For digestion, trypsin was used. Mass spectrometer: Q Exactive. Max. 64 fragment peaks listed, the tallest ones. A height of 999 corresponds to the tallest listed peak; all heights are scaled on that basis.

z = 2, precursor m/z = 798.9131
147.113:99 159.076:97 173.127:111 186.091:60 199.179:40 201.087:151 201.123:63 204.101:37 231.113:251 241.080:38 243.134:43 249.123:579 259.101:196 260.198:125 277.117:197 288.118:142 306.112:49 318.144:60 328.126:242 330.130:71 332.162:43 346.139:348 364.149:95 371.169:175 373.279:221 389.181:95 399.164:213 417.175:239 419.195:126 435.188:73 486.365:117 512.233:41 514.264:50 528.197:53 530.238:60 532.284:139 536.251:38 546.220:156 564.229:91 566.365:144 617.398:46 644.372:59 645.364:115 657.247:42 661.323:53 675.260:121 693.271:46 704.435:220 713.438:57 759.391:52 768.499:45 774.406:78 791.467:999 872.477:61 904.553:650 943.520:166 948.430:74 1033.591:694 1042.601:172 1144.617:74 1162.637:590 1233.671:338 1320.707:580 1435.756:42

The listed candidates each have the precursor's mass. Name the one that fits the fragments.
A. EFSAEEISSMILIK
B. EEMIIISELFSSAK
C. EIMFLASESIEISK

Chosen: A (EFSAEEISSMILIK). The counts of b and y ions that match are 17 for A, 1 for B and 2 for C.

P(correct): 0.99
Marked peaks: 791.47 y7, 1033.59 y9, 904.55 y8, 1162.64 y10, 1320.71 y12, 249.12 a2, 346.14 b3-H2O, 1233.67 y11, 417.18 b4-H2O, 373.28 y3, 704.44 y6, 277.12 b2, 546.22 b5-H2O, 201.09 int(AE), 288.12 int(SAE), 419.20 int(ISSM), 260.20 y2, 675.26 b6-H2O, 486.37 y4, 173.13 int(IS-CO), 147.11 y1, 159.08 int(SA), 364.15 b3, 564.23 b5, 1144.62 y10-H2O, 435.19 b4, 330.13 int(AEE), 201.12 int(IS), 306.11 int(SSM), 617.40 y5, 693.27 b6, 243.13 int(EI), 332.16 int(SMI)